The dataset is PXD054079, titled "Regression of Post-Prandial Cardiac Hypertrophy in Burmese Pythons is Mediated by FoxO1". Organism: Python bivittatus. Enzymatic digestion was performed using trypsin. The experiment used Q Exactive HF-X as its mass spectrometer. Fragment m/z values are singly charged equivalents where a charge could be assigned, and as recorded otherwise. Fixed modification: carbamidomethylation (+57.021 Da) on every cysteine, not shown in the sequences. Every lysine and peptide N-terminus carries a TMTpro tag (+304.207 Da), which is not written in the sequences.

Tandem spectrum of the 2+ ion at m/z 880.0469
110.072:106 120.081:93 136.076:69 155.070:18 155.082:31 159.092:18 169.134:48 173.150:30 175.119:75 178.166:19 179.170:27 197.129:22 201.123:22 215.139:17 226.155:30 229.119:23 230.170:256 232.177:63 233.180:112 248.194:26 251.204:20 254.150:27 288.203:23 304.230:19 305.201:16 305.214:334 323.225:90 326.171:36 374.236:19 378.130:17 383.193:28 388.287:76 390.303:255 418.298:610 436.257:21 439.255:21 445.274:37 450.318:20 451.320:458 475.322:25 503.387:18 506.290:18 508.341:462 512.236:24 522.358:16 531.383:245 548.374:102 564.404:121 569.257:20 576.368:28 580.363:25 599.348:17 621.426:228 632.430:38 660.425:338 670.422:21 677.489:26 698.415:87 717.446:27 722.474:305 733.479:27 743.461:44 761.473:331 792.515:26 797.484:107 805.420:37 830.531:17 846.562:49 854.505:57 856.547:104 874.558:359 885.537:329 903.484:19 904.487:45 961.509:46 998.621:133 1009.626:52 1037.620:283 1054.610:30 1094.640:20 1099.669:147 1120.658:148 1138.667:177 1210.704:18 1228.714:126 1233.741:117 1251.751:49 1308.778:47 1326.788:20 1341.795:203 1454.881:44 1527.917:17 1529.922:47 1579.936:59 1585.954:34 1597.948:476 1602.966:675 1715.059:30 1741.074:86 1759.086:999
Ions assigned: {"y1 +K": 451.320, "y2 +G": 508.341, "y3 +L": 621.426, "y4 +T": 722.474, "y5 +Y": 885.537, "y6 +L": 998.621, "y7 +T": 1099.669, "y8 +E": 1228.714, "y9 +L": 1341.795, "b1 +I": 418.298, "b2 +L": 531.383, "b3 +E": 660.425, "b4 +T": 761.473, "b5 +L": 874.558, "b6 +Y": 1037.620, "b7 +T": 1138.667, "b8 +L": 1251.751, "b9 +G": 1308.778, "y8-H2O": 1210.704, "b4-H2O": 743.461, "b5-H2O": 856.547, "b7-H2O": 1120.658, "b8-H2O": 1233.741, "a1": 390.303, "a2": 503.387, "a3": 632.430, "a4": 733.479, "a5": 846.562, "a6": 1009.626, "prec": 1759.086, "int TL-H2O": 197.129, "int TL": 215.139, "Imm-Y": 136.076, "cleaved tag": 305.214}
Top candidate: ILETLYTLGK, secure
Chemical formula: C70[13C]14H141N13[15N]4O22 | Calculated mass: 1758.0788 Da | Intensity explained: 65% | Cleavages seen: 9 of 9 | Protein match: Protein FAM160B1 (FAM160B1, A0A9F2R0J6) | Position in protein: 87-96 | Organism: Python bivittatus | Order taken from the database: none